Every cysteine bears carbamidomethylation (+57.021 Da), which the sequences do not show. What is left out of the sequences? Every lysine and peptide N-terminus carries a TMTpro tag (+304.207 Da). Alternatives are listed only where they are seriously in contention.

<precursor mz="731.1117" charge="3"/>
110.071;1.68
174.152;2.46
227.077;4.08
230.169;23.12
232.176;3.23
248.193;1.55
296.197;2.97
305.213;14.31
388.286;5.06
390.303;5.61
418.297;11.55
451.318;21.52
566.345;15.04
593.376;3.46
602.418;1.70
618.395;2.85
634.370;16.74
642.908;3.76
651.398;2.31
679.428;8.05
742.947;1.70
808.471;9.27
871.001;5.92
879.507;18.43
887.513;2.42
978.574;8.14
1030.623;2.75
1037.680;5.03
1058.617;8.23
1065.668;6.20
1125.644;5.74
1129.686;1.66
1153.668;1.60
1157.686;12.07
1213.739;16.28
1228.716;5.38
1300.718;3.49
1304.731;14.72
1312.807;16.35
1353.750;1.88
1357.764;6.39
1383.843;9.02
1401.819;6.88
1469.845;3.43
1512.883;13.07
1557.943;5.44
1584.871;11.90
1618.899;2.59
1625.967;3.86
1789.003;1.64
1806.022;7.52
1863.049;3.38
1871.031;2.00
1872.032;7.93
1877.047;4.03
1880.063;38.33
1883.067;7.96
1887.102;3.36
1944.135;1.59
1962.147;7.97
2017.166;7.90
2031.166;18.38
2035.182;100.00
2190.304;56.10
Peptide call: LTDKFVAEIDK
ID confidence: near certain, 99%
Alternative assignments: none close
Modifications: only the fixed ones | Formula: C82[13C]21H170N16[15N]6O28 | Theoretical neutral mass: 2190.3082 Da | Mass error: +2.3 ppm | Intensity explained: 33% | Bond coverage: 9 of 10 | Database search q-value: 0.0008
Matched peaks: 451.318 [y1 +K] | 566.345 [y2 +D] | 679.428 [y3 +I] | 808.471 [y4 +E] | 879.507 [y5 +A] | 978.574 [y6 +V] | 1125.644 [y7 +F] | 1557.943 [y8 +K] | 887.513 [y10^2 +TD] | 418.297 [b1 +L] | 634.370 [b3 +TD] | 1213.739 [b5 +KF] | 1312.807 [b6 +V] | 1383.843 [b7 +A] | 1512.883 [b8 +E] | 1625.967 [b9 +I] | 871.001 [b10^2 +D] | 390.303 [a1] | 305.213 [whole tag]

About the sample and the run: Peptides were generated by digestion with trypsin. MS used: Orbitrap Exploris 480. The software merged each recognised isotope cluster into one peak at charge 1.